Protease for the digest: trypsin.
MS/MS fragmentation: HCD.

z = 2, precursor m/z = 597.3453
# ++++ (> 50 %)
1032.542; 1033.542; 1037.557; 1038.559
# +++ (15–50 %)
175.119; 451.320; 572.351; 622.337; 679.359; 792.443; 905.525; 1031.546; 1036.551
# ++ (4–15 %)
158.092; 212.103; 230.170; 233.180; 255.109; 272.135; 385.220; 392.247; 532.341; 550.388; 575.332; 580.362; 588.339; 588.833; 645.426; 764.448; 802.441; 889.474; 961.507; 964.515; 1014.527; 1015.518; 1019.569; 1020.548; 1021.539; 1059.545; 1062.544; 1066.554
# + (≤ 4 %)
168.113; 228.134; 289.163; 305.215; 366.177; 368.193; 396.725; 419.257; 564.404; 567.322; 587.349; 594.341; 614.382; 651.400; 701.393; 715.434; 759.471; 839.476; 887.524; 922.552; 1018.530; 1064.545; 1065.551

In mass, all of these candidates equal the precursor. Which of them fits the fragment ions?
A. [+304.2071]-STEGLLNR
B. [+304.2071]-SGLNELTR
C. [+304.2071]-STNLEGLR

Candidate A.

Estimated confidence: firm
What each peak is: y1-NH3 158.09, y1 175.12, y2-NH3 272.14, y2 289.16, tag ion 305.22, y3-NH3 385.22, b1 392.25, y5 572.35, prec-H2O^2+ 588.34, prec-NH3^2+ 588.83, a3 594.34, b3 622.34, b4 679.36, y6 701.39, a5 764.45, b5 792.44, y7 802.44, b6-H2O 887.52, b6 905.53, b7 1019.57